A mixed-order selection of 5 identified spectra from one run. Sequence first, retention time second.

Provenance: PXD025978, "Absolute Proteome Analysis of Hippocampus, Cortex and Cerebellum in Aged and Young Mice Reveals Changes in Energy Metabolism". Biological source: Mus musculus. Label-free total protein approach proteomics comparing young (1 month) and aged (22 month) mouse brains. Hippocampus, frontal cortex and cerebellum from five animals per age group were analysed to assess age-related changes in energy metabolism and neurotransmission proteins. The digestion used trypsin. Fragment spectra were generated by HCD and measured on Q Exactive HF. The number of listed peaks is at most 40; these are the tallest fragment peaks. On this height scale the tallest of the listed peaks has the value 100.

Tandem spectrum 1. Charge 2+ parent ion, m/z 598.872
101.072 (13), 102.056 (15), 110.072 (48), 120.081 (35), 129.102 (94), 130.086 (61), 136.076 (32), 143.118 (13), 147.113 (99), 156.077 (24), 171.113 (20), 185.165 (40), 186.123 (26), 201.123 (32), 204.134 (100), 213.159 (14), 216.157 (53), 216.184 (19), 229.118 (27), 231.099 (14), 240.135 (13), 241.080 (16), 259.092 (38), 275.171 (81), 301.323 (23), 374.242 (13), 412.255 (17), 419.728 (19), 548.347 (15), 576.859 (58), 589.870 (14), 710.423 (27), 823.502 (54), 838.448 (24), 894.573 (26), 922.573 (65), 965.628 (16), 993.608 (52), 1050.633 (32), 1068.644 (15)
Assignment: TPIRLELVAGK - high
Peak assignments:
| m/z | ion |
|---|---|
| 102.056 | imm. E |
| 129.102 | y1-H2O |
| 130.086 | y1-NH3 |
| 147.113 | y1 |
| 171.113 | a2 |
| 185.165 | int(LV-CO) |
| 186.123 | y2-H2O |
| 204.134 | y2 |
| 213.159 | int(LV) |
| 275.171 | y3 |
| 374.242 | y4 |
| 412.255 | b7^2 |
| 548.347 | y10^2 |
| 589.870 | p-H2O^2 |
| 710.423 | b6 |
| 823.502 | b7 |
| 894.573 | a8 |
| 922.573 | b8 |
| 993.608 | b9 |
| 1050.633 | b10 |
Recorded at 62.8 min

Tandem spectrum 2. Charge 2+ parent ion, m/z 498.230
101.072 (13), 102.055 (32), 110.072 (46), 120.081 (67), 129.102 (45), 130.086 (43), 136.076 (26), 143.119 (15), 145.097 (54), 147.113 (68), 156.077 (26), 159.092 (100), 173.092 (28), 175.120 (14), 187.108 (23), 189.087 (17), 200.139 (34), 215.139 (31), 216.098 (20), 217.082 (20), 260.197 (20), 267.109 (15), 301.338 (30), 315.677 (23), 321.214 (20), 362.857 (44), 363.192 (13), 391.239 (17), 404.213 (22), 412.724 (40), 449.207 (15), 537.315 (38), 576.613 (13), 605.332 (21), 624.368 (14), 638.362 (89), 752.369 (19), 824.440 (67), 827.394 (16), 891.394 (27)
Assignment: NEM(ox)DVMIK - high
Peak assignments:
| m/z | ion |
|---|---|
| 102.055 | imm. E |
| 129.102 | y1-H2O |
| 130.086 | y1-NH3 |
| 147.113 | y1 |
| 216.098 | a2 |
| 260.197 | y2 |
| 391.239 | y3 |
| 605.332 | y5 |
| 752.369 | y6 |
Recorded at 35.2 min

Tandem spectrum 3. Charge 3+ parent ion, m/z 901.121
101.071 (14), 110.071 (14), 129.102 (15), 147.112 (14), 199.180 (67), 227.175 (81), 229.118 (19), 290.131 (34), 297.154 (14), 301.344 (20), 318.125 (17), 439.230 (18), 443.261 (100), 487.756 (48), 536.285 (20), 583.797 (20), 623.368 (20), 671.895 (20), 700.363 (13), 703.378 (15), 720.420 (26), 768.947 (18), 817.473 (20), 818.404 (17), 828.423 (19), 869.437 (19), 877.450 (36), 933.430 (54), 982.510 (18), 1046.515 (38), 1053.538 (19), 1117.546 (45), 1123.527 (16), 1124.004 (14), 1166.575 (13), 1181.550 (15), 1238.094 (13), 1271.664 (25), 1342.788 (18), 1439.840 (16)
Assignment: LLIEM(ox)EQRLEQGQAIDDLM(ox)PAQK - high
Peak assignments:
| m/z | ion |
|---|---|
| 101.071 | imm. Q |
| 129.102 | y1-H2O |
| 147.112 | y1 |
| 199.180 | a2 |
| 227.175 | b2 |
| 229.118 | int(ID) |
| 297.154 | int(PAQ) |
| 443.261 | y4 |
| 700.363 | b11^2 |
| 703.378 | y6 |
| 818.404 | y7 |
| 828.423 | b14^2 |
| 869.437 | y8-CH4SO |
| 933.430 | y8 |
| 1046.515 | y9 |
| 1117.546 | y10 |
| 1181.550 | y20^2 |
| 1238.094 | y21^2 |
| 1271.664 | b10 |
Recorded at 77.2 min

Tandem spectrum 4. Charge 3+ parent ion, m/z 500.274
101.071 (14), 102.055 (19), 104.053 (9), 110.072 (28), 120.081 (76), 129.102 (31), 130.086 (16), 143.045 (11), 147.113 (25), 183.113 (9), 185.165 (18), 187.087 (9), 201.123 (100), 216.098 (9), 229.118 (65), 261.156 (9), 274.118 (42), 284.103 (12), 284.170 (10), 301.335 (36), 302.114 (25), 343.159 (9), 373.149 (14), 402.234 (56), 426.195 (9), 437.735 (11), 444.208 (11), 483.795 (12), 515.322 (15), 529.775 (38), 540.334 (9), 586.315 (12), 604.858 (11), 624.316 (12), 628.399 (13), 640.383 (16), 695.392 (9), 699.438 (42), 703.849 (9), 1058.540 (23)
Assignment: VEVLPSHLFLCNK - high
Peak assignments:
| m/z | ion |
|---|---|
| 102.055 | imm. E |
| 110.072 | imm. H |
| 120.081 | imm. F |
| 129.102 | y1-H2O |
| 130.086 | y1-NH3 |
| 147.113 | y1 |
| 201.123 | a2 |
| 229.118 | b2 |
| 261.156 | y2 |
| 437.735 | y7^2 |
| 529.775 | y9^2 |
| 586.315 | y10^2 |
| 624.316 | y5 |
| 1058.540 | y9 |
Recorded at 85.1 min

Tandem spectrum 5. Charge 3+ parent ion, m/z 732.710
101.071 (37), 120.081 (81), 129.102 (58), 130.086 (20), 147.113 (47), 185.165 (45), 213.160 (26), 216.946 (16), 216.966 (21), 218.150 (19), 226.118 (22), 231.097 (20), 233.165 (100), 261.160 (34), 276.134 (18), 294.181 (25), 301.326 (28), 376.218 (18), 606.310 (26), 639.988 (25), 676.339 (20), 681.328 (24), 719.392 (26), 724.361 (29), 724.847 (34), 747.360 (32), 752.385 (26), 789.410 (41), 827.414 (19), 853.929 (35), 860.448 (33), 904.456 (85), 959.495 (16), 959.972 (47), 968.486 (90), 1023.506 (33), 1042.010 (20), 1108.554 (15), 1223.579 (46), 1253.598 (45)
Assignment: LFQTESSQRETAVLTESAAK - high
Peak assignments:
| m/z | ion |
|---|---|
| 101.071 | imm. Q |
| 120.081 | imm. F |
| 129.102 | y1-H2O |
| 130.086 | y1-NH3 |
| 147.113 | y1 |
| 185.165 | int(VL-CO) |
| 213.160 | int(VL) |
| 218.150 | y2 |
| 231.097 | int(TE) |
| 233.165 | a2 |
| 261.160 | b2 |
| 276.134 | int(FQ) |
| 376.218 | y4 |
| 606.310 | y6 |
| 719.392 | y7 |
| 789.410 | y15^2 |
| 853.929 | y16^2 |
| 904.456 | y17^2 |
| 959.972 | y18-NH3^2 |
| 968.486 | y18^2 |
| 1042.010 | y19^2 |
Recorded at 57.1 min